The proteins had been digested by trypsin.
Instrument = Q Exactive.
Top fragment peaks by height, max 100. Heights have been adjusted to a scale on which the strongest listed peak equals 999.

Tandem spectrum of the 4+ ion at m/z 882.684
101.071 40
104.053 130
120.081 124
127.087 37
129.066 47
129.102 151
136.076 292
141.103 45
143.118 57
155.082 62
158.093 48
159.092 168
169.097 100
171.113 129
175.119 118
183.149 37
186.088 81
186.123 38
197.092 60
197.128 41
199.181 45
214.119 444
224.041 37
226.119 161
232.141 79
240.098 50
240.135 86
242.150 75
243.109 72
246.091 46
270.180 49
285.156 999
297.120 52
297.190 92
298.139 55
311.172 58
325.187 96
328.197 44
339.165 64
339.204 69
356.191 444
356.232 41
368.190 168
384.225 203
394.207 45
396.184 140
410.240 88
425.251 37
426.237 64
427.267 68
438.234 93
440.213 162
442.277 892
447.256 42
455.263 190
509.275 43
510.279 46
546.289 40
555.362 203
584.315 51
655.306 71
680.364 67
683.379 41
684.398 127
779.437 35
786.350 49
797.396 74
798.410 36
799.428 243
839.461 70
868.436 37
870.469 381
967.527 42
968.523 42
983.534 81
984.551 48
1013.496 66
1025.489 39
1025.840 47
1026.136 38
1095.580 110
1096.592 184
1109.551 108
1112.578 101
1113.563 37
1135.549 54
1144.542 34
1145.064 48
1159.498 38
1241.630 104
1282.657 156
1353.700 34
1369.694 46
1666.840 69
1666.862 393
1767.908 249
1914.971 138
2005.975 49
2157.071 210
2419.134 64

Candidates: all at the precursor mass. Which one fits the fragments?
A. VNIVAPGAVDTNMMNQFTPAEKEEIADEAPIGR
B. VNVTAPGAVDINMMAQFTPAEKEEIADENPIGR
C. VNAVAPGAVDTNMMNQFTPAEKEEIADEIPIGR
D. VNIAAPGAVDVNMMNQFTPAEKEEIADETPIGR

Final answer: C, VNAVAPGAVDTNMMNQFTPAEKEEIADEIPIGR. Matched b and y ions by option: 5 for A, 6 for B, 22 for C and 5 for D.

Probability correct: 99%
Peak identities: 101.071 imm(Q); 104.053 imm(M); 120.081 imm(F); 127.087 internal PG-CO; 129.066 internal GA; 141.103 internal AP-CO; 143.118 internal AV-CO; 155.082 internal PG; 158.093 y1-NH3+; 169.097 internal AP; 171.113 internal AV; 175.119 y1+; 186.088 internal NA; 186.123 a2+; 197.092 b2-NH3+; 214.119 b2+; 226.119 internal APG; 232.141 y2+; 242.150 internal AVA; 243.109 internal NQ; 246.091 internal NM; 285.156 b3+; 298.139 internal PAE; 325.187 internal VAPG; 328.197 y3-NH3+; 339.204 internal AVAP; 356.191 internal NAVA; 384.225 b4+; 425.251 y4-NH3+; 427.267 a5+; 438.234 b5-NH3+; 440.213 internal PGAVD; 442.277 y4+; 455.263 b5+; 555.362 y5+; 680.364 b8+; 684.398 y6+; 779.437 b9+; 799.428 y7+; 870.469 y8+; 983.534 y9+; 1013.496 y18-NH3++; 1095.580 y10-NH3+; 1109.551 b12+; 1112.578 y10+; 1135.549 b22-NH3++; 1241.630 y11+; 1666.862 y15+; 1767.908 y16+; 1914.971 y17+; 2157.071 y19+; 2419.134 y21+